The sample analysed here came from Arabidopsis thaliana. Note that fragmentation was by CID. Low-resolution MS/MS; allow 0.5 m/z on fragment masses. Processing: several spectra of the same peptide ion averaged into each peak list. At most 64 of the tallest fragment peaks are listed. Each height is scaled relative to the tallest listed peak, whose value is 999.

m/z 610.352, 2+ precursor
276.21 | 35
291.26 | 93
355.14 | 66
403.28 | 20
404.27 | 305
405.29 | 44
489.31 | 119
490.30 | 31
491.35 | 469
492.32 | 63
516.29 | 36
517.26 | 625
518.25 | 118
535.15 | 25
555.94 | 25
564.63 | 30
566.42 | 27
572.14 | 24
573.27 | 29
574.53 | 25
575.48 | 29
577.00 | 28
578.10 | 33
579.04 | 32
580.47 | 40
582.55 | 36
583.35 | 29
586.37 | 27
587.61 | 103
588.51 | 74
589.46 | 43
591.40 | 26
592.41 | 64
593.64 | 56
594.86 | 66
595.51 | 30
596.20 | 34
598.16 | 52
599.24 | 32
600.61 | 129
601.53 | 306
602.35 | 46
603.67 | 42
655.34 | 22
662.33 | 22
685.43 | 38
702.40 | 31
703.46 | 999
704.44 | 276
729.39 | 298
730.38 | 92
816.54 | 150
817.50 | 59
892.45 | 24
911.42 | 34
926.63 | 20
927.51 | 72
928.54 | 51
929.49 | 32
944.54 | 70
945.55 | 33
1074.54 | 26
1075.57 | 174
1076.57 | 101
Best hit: (itraq4)-MQIPDSLK(itraq4)
Probability correct: 98%
Matched intensity: 70%
Cleavages seen: 5 of 7
Protein match: Large ribosomal subunit protein uL6c (RPL6, O23049)
Location: 158-165
Taxon: Arabidopsis thaliana
Fragment annotation: 291.26: y1+, 491.35: y3+, 703.46: y5+, 816.54: y6+, 944.54: y7+, 276.21: b1+, 517.26: b3+, 729.39: b5+, 685.43: y5-H2O+, 926.63: y7-H2O+, 927.51: y7-NH3+, 911.42: b7-H2O+, 489.31: a3+, 586.37: a4+, 404.27: b2+ or y2+, 601.53: p-H2O++, 492.32: y3+ M+1, 518.25: b3+ M+1, 704.44: y5+ M+1, 730.38: b5+ M+1, 817.50: y6+ M+1, 928.54: y7-NH3+ M+1, 945.55: y7+ M+1